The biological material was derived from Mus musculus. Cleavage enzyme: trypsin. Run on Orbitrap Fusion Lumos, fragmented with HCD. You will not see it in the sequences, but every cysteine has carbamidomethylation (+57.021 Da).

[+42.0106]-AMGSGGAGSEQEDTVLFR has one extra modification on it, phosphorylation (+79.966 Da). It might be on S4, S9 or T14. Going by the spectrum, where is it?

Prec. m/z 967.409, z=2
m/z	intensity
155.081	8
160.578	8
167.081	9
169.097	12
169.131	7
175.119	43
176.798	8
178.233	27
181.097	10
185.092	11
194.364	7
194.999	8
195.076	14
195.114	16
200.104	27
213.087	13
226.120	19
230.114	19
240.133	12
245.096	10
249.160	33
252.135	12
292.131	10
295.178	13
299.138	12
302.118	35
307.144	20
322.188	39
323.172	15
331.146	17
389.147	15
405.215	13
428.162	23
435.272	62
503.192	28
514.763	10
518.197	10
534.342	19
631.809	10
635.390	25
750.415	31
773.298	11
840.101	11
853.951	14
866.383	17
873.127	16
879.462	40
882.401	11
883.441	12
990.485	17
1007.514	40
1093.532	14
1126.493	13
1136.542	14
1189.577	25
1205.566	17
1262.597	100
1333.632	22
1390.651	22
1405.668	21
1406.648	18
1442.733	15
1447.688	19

Site: S9. Peptide: [+42.0106]-AMGSGGAGS[+79.9663]EQEDTVLFR. Evidence: b4 at 389.147 and b6 at 503.192. Fits S9. Does not fit S4. Judged by y6 at 750.415, y7 at 879.462 and y8 at 1007.514, the fit is to S9 and not to T14.

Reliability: 99%
Identified fragments: 1262.597 -> y11-98; 435.272 -> y3; 175.119 -> y1; 879.462 -> y7; 1007.514 -> y8; 322.188 -> y2; 302.118 -> b3; 750.415 -> y6; 503.192 -> b6; 635.390 -> y5; 428.162 -> b5-18; 1333.632 -> y12-98; 1390.651 -> y13-98; 534.342 -> y4; 1447.688 -> y14-98; 990.485 -> y8-17; 389.147 -> b4; 631.809 -> y11-98^2; 245.096 -> b2